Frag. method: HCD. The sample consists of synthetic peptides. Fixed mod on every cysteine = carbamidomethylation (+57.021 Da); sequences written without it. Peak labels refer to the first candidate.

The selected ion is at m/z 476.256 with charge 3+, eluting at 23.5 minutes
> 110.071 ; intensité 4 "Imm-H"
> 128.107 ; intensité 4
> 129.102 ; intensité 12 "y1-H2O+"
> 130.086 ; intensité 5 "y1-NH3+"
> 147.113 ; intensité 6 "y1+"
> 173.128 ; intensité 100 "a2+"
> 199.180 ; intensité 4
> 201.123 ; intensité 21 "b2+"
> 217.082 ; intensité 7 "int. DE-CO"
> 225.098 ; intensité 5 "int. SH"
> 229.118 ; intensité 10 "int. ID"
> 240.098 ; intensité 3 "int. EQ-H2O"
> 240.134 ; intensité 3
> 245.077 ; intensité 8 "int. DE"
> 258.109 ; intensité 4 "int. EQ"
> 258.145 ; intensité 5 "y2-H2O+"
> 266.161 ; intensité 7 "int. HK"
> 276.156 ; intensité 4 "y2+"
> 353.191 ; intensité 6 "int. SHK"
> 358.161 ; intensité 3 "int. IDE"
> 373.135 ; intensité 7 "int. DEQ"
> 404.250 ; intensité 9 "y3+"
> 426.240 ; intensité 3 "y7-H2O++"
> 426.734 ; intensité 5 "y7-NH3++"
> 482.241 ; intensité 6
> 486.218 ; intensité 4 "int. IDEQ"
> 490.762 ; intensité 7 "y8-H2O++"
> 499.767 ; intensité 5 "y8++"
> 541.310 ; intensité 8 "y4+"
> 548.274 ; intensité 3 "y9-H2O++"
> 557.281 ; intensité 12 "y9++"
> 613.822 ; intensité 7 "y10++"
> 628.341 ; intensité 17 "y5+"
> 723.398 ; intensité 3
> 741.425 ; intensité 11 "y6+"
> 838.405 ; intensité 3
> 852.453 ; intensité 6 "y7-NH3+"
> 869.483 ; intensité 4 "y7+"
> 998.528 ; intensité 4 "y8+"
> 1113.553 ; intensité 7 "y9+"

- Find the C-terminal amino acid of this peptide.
  Lysine, symbol K.

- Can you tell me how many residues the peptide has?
  Peptide length = 12 residues.

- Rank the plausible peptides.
  SLIDEQLSHKEK (99%)

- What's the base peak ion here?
  m/z 173.128 is identified as a2+, representing the first 2 residues (SL), charge 1+, minus CO.

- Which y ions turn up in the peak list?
  y1, y2, y3, y4, y5, y6, y7, y8, y9 and y10.

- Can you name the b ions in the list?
  b2.

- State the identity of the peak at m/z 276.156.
  Ion y2+ is the peak at m/z 276.156: the last 2 residues (EK), charge 1+.